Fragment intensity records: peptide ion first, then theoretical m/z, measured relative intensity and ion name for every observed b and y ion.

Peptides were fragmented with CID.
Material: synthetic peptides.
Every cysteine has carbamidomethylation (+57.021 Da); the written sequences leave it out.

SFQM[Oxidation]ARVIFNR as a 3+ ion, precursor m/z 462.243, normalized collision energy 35
145.08,11 [y2(2+)] 175.12,24 [y1] 218.62,24 [y3(2+)] 235.11,618 [b2] 275.16,42 [y4(2+)] 289.16,36 [y2] 324.70,31 [y5(2+)] 363.17,72 [b3] 369.17,350 [b6(2+)] 402.75,225 [y6(2+)]
418.71,368 [b7(2+)] 436.23,693 [y3] 438.26,683 [y7(2+)] 475.25,156 [b8(2+)] 510.20,112 [b4] 511.78,721 [y8(2+)] 549.31,263 [y4] 575.81,9999 [y9(2+)] 581.24,34 [b5] 605.81,25 [b10(2+)]
648.38,186 [y5] 649.35,196 [y10(2+)] 737.34,79 [b6] 836.41,95 [b7] 875.52,6 [y7] 949.49,5 [b8] 1022.56,3 [y8]

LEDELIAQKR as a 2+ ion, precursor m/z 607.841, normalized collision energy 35
175.12,308 [y1] 243.13,1553 [b2] 303.21,881 [y2] 308.20,118 [y5(2+)] 358.16,2517 [b3] 364.74,619 [y6(2+)] 429.26,2224 [y7(2+)] 431.27,2160 [y3] 486.78,9999 [y8(2+)] 487.20,9999 [b4]
502.31,9848 [y4] 551.30,2207 [y9(2+)] 600.29,1402 [b5] 615.39,6606 [y5] 713.37,970 [b6] 728.48,4091 [y6] 784.41,469 [b7] 857.52,2113 [y7] 912.47,513 [b8] 972.55,4231 [y8]
1040.56,255 [b9] 1101.59,411 [y9]

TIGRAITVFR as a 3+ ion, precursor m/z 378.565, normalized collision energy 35
161.60,3 [y2(2+)] 175.12,9 [y1] 211.13,48 [y3(2+)] 214.63,17 [b4(2+)] 215.14,897 [b2] 250.15,15 [b5(2+)] 261.66,80 [y4(2+)] 272.16,4 [b3] 306.70,275 [b6(2+)] 318.20,33 [y5(2+)]
322.19,187 [y2] 357.22,76 [b7(2+)] 406.75,15 [b8(2+)] 421.26,184 [y3] 428.26,15 [b4] 431.77,11 [y7(2+)] 460.28,9999 [y8(2+)] 480.29,16 [b9(2+)] 499.30,55 [b5] 516.82,423 [y9(2+)]
522.30,478 [y4] 612.38,73 [b6] 635.39,7 [y5] 706.42,3 [y6] 713.43,25 [b7]

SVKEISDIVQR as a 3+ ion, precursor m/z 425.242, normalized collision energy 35
152.09,39 [y2(2+)] 158.10,28 [b3(2+)] 175.12,555 [y1] 187.11,814 [b2] 201.63,1301 [y3(2+)] 258.17,1466 [y4(2+)] 279.17,74 [b5(2+)] 303.18,4270 [y2] 315.68,1133 [y5(2+)] 322.68,926 [b6(2+)]
359.20,630 [y6(2+)] 380.20,1910 [b7(2+)] 402.25,9999 [y3] 415.74,374 [y7(2+)] 436.74,4321 [b8(2+)] 444.25,98 [b4] 480.26,71 [y8(2+)] 486.27,2861 [b9(2+)] 515.33,1305 [y4] 544.31,5507 [y9(2+)]
550.30,562 [b10(2+)] 557.33,618 [b5] 593.84,91 [y10(2+)] 630.36,1063 [y5] 644.36,1070 [b6] 717.39,96 [y6] 759.39,3818 [b7] 872.47,1044 [b8] 959.52,5 [y8] 971.54,30 [b9]

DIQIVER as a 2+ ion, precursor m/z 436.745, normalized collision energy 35
175.12,690 [y1] 229.12,3515 [b2] 304.16,1501 [y2] 322.69,4934 [y5(2+)] 357.18,3940 [b3] 379.23,293 [y6(2+)] 403.23,3974 [y3] 470.26,2524 [b4] 516.31,6005 [y4] 569.33,1222 [b5]
644.37,9999 [y5] 698.37,545 [b6] 757.46,2 [y6]

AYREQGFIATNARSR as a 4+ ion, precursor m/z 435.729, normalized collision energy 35
175.12,46 [y1] 196.11,13 [b3(2+)] 209.63,13 [y3(2+)] 235.11,182 [b2] 235.46,182 [y6(3+)] 245.15,17 [y4(2+)] 259.14,59 [y7(3+)] 260.63,39 [b4(2+)] 262.15,32 [y2] 296.84,1134 [y8(3+)]
302.17,111 [y5(2+)] 324.66,428 [b5(2+)] 345.86,863 [y9(3+)] 352.69,1691 [y6(2+)] 353.17,1691 [b6(2+)] 364.87,115 [y10(3+)] 388.21,9999 [y7(2+)] 391.21,242 [b3] 407.55,90 [y11(3+)] 418.25,1234 [y3]
426.70,1028 [b7(2+)] 444.75,6948 [y8(2+)] 450.57,87 [y12(3+)] 483.25,518 [b8(2+)] 489.29,9 [y4] 493.59,20 [b13(3+)] 502.60,4453 [y13(3+)] 518.29,1127 [y9(2+)] 518.76,982 [b9(2+)] 520.25,180 [b4]
522.60,36 [b14(3+)] 546.80,1810 [y10(2+)] 556.96,1930 [y14(3+)] 569.29,73 [b10(2+)] 603.33,20 [y5] 610.83,122 [y11(2+)] 626.31,5 [b11(2+)] 648.31,398 [b5] 675.35,41 [y12(2+)] 704.38,24 [y6]
705.33,405 [b6] 753.40,3 [y13(2+)] 775.42,7 [y7] 783.39,5 [b14(2+)] 852.40,615 [b7] 888.50,2 [y8] 965.48,17 [b8]

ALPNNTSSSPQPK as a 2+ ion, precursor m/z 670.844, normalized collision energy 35
244.17,51 [y2] 282.18,11 [b3] 322.17,1 [y6(2+)] 372.22,3 [y3] 396.22,20 [b4] 416.21,3 [y8(2+)] 469.28,102 [y4] 473.24,2 [y9(2+)] 510.27,25 [b5] 530.26,4 [y10(2+)]
556.31,186 [y5] 578.78,9999 [y11(2+)] 611.31,56 [b6] 635.33,46 [y12(2+)] 643.34,119 [y6] 698.35,19 [b7] 730.37,119 [y7] 785.38,23 [b8] 831.42,118 [y8] 872.41,46 [b9]
945.46,68 [y9] 969.46,17 [b10] 1059.51,33 [y10] 1097.52,77 [b11] 1156.56,315 [y11] 1194.57,7 [b12]